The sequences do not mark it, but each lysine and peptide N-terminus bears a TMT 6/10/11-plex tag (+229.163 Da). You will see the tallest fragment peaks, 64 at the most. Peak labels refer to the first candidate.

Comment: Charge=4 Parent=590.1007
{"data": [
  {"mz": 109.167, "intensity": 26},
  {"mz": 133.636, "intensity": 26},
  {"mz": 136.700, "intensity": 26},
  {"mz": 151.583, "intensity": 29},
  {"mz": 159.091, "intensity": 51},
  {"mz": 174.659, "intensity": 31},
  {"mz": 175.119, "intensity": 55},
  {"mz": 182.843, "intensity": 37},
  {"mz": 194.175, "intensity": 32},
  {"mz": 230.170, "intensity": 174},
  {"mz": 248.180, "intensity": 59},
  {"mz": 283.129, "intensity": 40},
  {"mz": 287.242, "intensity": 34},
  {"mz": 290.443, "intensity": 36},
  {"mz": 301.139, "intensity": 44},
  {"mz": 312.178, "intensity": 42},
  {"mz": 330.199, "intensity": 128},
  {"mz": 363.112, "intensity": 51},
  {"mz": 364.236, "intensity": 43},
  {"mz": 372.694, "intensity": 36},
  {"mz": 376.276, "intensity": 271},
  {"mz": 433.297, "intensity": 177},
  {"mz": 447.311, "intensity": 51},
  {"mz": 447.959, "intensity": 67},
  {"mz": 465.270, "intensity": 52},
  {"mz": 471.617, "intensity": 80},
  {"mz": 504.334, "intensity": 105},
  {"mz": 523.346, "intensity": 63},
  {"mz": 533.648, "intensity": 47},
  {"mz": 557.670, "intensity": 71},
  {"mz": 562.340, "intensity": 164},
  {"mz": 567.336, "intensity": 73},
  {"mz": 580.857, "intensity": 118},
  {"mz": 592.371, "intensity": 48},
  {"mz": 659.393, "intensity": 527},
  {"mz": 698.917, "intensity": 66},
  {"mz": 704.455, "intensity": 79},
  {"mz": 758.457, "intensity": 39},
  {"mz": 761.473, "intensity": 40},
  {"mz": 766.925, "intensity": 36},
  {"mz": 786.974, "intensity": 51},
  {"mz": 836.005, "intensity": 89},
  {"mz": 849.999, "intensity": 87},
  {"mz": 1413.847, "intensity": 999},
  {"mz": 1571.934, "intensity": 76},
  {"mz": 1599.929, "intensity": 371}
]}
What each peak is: y(1) +K (376.276), y(2) +G (433.297), y(3) +E (562.340), y(4) +P (659.393), y(4) 2+ (330.199), y(5) +V (758.457), b(4) 2+ (364.236), b(8) (1413.847), b(9) +W (1599.929), b(10) 2+ +V (849.999), b(8)-NH3 2+ (698.917), a(9) (1571.934), imm. W (159.091), tag ion (230.170)
Peptide: RLVEVDKDWVPEGK
Certainty: 99%
Mods: only the fixed ones
Monoisotopic mass: 2356.3723 Da
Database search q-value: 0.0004
Precursor neutral mass: 2356.374 Da
Order not fixed by the main ion series: R1-E4, V5-D8

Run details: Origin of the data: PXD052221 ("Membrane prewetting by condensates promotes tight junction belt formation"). The sample was prepared from Canis lupus familiaris. The sample: strain: MDCK-II. Protease used: trypsin. MS used: Orbitrap Fusion Lumos.